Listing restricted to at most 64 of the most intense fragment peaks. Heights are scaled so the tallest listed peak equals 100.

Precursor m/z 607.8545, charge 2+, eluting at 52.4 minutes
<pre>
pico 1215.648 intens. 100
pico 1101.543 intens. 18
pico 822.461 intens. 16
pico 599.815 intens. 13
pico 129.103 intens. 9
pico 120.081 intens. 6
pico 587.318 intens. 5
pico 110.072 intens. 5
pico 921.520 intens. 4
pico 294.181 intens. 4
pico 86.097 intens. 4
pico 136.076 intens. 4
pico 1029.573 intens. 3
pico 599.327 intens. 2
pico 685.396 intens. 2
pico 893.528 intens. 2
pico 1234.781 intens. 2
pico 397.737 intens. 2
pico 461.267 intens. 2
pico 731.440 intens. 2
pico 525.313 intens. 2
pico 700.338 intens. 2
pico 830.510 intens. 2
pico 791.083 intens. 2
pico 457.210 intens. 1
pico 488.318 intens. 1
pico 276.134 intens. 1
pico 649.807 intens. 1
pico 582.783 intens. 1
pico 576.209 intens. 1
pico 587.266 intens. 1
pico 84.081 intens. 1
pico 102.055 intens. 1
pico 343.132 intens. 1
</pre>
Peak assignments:
822.46 b7
120.08 immonium F
110.07 immonium H
921.52 b8
294.18 y2
86.10 immonium L/I
685.40 b6
893.53 a8
461.27 b8^2
525.31 b9^2
84.08 immonium K-NH3
Peptide: SRTQIVHVKF
Chance of being right: 0.90
Not ruled out: none in contention
Modifications: none; Elemental formula: C55H91N17O14; Calculated monoisotopic mass: 1213.6931 Da; Matched intensity: 21%; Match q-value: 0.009; Source protein: Protein sel-1 homolog 3 (SEL1L3, Q68CR1); Organism: Homo sapiens; Stretches of unproven order: S1-V6

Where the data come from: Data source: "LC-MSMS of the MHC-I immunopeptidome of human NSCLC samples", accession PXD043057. This sample is of Homo sapiens origin. Sample conditions: material: lung tumor tissue; clinical group: non-small cell lung carcinoma; extract: MHC class I immunoprecipitation (W6/32), eluted peptides. Digestion enzyme: none used. The spectra were recorded on orbitrap.